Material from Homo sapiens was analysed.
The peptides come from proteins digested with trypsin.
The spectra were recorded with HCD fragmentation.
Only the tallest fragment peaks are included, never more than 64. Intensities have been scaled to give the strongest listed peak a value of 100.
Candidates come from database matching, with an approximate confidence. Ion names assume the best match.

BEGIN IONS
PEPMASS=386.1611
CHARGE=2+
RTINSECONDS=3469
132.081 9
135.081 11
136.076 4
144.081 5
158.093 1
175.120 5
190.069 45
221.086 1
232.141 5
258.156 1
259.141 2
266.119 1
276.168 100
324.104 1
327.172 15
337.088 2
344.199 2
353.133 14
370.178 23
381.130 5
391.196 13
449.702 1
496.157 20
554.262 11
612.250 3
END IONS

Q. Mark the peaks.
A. 136.08 imm. Y, 158.09 y1-NH3, 175.12 y1, 190.07 a2, 258.16 y2-H2O, 259.14 y2-NH3, 276.17 y2, 324.10 internal-C[+57.0215]Y, 353.13 a3, 381.13 b3, 391.20 y3, 496.16 b4, 554.26 y4

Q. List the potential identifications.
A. GC[+57.0215]YN[+0.9840]TR (good, 95%)

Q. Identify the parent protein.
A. ATP-dependent RNA helicase DDX1 (DDX1, Q92499), residues 637 to 642.

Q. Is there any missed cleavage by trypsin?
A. No missed sites.

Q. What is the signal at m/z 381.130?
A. Ion: b3. m/z: 381.130. Corresponds to the first 3 residues (GCY), charge 1+.